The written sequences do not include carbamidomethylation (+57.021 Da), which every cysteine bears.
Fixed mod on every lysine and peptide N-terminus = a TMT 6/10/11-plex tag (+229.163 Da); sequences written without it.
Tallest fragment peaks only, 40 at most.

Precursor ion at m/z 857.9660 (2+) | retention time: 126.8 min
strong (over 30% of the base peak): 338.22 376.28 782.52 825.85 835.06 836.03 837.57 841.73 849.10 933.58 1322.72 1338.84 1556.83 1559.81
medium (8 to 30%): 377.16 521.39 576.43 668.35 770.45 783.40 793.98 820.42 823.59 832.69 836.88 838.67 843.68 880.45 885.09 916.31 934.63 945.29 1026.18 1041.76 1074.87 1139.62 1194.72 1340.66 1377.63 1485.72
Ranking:
* YQFNPMESIK (confidence 99%)
Precursor mass error: +0.5 ppm
Share of listed intensity explained: 39%
Bonds covered: 6 of 9
Precursor neutral mass: 1713.917 Da
Peak assignments: 933.58 y6, 782.52 b4, 849.10 parent-H2O²⁺, 1322.72 y9, 376.28 y1, 576.43 y3, 1194.72 y8, 1139.62 b7, 783.40 b4 13C, 934.63 y6 13C, 521.39 b2, 668.35 b3

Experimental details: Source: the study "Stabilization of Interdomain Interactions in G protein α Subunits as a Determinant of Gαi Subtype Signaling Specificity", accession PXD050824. The analysed material came from Homo sapiens. Proteolysis was carried out with trypsin. Spectra were acquired by CID fragmentation; the instrument was Orbitrap Fusion. Fragment masses are of low resolution, good to about 0.5 m/z.